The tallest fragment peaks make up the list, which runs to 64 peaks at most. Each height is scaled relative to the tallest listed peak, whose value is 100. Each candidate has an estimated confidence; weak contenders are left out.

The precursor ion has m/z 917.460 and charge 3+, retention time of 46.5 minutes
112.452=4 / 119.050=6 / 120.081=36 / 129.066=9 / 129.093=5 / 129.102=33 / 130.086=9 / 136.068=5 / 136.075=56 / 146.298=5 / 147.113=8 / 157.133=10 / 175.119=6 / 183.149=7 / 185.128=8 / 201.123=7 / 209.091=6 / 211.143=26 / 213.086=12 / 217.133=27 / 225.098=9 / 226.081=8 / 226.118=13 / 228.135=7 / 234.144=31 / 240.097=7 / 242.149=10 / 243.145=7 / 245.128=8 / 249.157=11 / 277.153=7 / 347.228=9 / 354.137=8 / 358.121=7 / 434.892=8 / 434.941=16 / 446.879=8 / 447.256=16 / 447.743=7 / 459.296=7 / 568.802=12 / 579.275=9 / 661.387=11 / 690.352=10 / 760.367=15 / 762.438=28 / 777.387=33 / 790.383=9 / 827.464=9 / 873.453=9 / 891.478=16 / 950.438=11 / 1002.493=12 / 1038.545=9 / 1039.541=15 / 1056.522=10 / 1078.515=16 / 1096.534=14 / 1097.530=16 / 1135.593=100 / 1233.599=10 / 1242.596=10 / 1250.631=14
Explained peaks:
147.11: y1 +K
234.14: y2 +S
347.23: y3 +I
661.39: y6 +SLN
762.44: y7 +T
891.48: y8 +E
1038.55: y9 +F
1135.59: y10 +P
1096.53: b10
129.10: y1-H2O
130.09: y1-NH3
873.45: y8-H2O
240.10: b2-H2O
354.14: b3-H2O
1078.52: b10-H2O
183.15: internal PL-CO
201.12: internal SL
211.14: internal PL
213.09: internal PD
217.13: internal PF-CO
228.14: internal LN
242.15: internal IQ
243.15: internal NK
245.13: internal PF
249.16: internal LY-CO
277.15: internal LY
120.08: F immonium
136.08: Y immonium
1039.54: y9 isotope
1097.53: b10 isotope
Putative IDs:
* EQNKPDSSPLYIQNPFETSLNISK at M+1 (65%)
* EQNKPDSSPLYIQN(deam)PFETSLNISK (25%)
The 1 Da shift has two readings: isotope or deamidation.
Source protein: Poly(A) RNA polymerase, mitochondrial (MTPAP, Q9NVV4) | Protein positions: 465-488 | Taxon: Homo sapiens | Precursor neutral mass: 2749.358 Da (M+1 peak)

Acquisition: The sample analysed here came from Homo sapiens. The protease used was trypsin. The method of fragmentation was HCD.